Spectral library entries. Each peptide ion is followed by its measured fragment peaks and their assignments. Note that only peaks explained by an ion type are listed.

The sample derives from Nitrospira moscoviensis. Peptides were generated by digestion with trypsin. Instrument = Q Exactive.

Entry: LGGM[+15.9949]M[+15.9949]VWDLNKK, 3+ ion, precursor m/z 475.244
129.103 -> I=1000 "y1-H2O"
130.087 -> I=265 "y1-NH3"
143.118 -> I=253 "a2"
147.113 -> I=378 "y1"
159.092 -> I=860 "imm. W"
171.114 -> I=197 "b2"
228.135 -> I=180 "b3"
262.086 -> I=356 "internal GGM[+15.9949]"
275.209 -> I=244 "y2"
352.101 -> I=89 "internal GM[+15.9949]M[+15.9949]"
375.169 -> I=177 "b4"
389.252 -> I=264 "y3"
409.123 -> I=108 "internal GGM[+15.9949]M[+15.9949]"
458.207 -> I=192 "b5-CH4SO"
485.310 -> I=77 "y4-NH3"
502.337 -> I=349 "y4"
522.205 -> I=94 "b5"
557.274 -> I=114 "b6-CH4SO"
600.335 -> I=91 "y5-NH3"
617.363 -> I=465 "y5"
786.413 -> I=86 "y6-NH3"
803.443 -> I=560 "y6"
902.508 -> I=161 "y7"
985.543 -> I=88 "y8-CH4SO"
Probability: 99%

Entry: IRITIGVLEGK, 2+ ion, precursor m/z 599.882
84.045 -> I=134 "imm. E-H2O"
84.082 -> I=494 "imm. K-NH3"
86.097 -> I=1000 "imm. L/I"
101.108 -> I=38 "imm. K"
102.056 -> I=184 "imm. E"
112.088 -> I=29 "imm. R-NH3"
129.103 -> I=769 "y1-H2O"
130.087 -> I=230 "y1-NH3"
143.119 -> I=57 "internal IG-CO"
147.113 -> I=283 "y1"
171.113 -> I=29 "internal IG"
186.124 -> I=185 "y2-H2O"
187.108 -> I=69 "y2-NH3"
187.144 -> I=34 "internal IT-CO"
204.135 -> I=762 "y2"
215.140 -> I=60 "internal IT"
243.134 -> I=60 "internal LE"
253.166 -> I=104 "b2-NH3"
270.193 -> I=46 "b2"
315.167 -> I=247 "y3-H2O"
333.178 -> I=141 "y3"
446.262 -> I=106 "y4"
602.349 -> I=42 "y6"
654.431 -> I=162 "b6"
725.506 -> I=177 "a7"
753.500 -> I=326 "b7"
838.589 -> I=175 "a8"
866.585 -> I=189 "b8"
967.633 -> I=158 "a9"
995.626 -> I=201 "b9"
1052.641 -> I=72 "b10"
Probability: 99%